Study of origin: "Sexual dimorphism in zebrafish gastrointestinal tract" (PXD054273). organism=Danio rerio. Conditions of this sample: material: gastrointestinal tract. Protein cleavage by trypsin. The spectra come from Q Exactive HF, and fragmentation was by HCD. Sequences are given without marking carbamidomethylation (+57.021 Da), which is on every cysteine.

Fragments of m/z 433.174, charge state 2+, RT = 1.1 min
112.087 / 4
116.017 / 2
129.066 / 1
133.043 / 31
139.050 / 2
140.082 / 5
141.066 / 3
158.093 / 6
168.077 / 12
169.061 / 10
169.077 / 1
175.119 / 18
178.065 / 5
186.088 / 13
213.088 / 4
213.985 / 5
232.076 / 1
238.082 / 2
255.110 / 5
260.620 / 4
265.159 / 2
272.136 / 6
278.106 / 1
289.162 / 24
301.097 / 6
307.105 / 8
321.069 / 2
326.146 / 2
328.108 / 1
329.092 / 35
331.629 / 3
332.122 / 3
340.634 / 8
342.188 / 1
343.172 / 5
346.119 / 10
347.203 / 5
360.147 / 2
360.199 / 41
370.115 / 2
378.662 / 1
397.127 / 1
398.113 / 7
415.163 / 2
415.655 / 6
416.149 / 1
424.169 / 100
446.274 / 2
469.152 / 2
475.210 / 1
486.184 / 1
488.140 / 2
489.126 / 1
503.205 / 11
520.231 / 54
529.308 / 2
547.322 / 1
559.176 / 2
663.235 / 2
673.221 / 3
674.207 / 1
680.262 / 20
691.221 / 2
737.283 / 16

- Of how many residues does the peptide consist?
  7 residues in total.

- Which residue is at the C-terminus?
  Arginine, R.

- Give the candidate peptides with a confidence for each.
  QGCCANR, probability 99%

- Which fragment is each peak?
  imm R-NH3 112.087
imm C(cam) 133.043
a2 158.093
b2-H2O 168.077
b2-NH3 169.061
y1 175.119
b2 186.088
internal CA 232.076
y4²⁺ 260.620
y2-NH3 272.136
y2 289.162
internal CC 321.069
b3-H2O 328.108
b3-NH3 329.092
y5-NH3²⁺ 332.122
y5²⁺ 340.634
y3-H2O 342.188
y3-NH3 343.172
b3 346.119
y3 360.199
precursor-H2O²⁺ 424.169
b4-H2O 488.140
b4-NH3 489.126
y4-NH3 503.205
y4 520.231
b5-H2O 559.176
y5-NH3 663.235
b6-H2O 673.221
b6-NH3 674.207
y5 680.262
y6 737.283

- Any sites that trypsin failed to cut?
  The peptide contains none.

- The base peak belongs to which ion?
  m/z: 424.169 | Ion: precursor-H2O²⁺ | Description: the whole peptide after loss of water